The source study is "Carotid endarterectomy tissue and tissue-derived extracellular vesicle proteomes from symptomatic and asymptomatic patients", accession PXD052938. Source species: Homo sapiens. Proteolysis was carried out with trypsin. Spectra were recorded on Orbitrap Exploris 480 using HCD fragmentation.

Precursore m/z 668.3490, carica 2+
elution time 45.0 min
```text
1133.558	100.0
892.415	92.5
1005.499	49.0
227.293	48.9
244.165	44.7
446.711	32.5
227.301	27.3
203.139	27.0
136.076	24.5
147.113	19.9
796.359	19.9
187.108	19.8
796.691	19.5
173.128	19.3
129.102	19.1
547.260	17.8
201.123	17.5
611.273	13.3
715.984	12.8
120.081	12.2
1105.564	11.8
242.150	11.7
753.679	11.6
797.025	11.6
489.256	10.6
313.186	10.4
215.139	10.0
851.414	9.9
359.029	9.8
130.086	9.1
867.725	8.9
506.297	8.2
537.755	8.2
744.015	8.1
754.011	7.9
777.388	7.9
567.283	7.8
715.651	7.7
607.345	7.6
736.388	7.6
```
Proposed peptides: {"YRITENDIQIA": 0.75}
Peak labels:
* 136.076 = immonium Y
* 203.139 = y2+
* 215.139 = int(IT)
* 242.150 = int(IQ)
* 313.186 = y3-H2O+
* 446.711 = b7++
* 567.283 = b9++
* 777.388 = b6+
* 892.415 = b7+
* 1005.499 = b8+
* 1105.564 = a9+
* 1133.558 = b9+